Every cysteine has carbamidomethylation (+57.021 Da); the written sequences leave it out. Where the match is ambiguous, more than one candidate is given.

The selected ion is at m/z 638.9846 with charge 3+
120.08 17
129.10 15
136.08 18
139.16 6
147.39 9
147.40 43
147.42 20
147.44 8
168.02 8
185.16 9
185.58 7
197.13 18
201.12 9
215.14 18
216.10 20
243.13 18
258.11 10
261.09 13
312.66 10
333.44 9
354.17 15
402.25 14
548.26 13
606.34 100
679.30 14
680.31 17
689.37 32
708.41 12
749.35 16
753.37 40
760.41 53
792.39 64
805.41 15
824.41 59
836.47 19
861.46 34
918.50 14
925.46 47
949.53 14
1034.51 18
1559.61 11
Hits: {"YSQQLEQLTAM(ox)GFLNR": "90%"}
Modifications: oxidation on M11; Molecular formula: C83H131N23O27S; Calculated mass: 1913.9305 Da; Matched intensity: 47%; Bonds covered: 6 of 15; Observed mass: 1913.932 Da; Order not fixed by the main ion series: Y1-E6, Q7-L8, G12-F13, L14-R16
Assigned peaks: 120.08 = F immonium; 136.08 = Y immonium; 402.25 = y(3); 606.34 = y(5); 689.37 = y(6)-CH4SO; 749.35 = b(6); 753.37 = y(6); 760.41 = y(7)-CH4SO; 824.41 = y(7); 861.46 = y(8)-CH4SO; 925.46 = y(8)

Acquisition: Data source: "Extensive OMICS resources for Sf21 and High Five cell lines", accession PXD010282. Organisms in this study: Spodoptera frugiperda and Trichoplusia ni. Experimental condition: strain: High Five; material: cells; extract: tryptic peptides, high pH reversed-phase prefractionated; method: MaxQuant Andromeda peak list, HCD FTMS. Proteolysis was carried out with trypsin. Note that fragments of known charge are reported as if singly charged.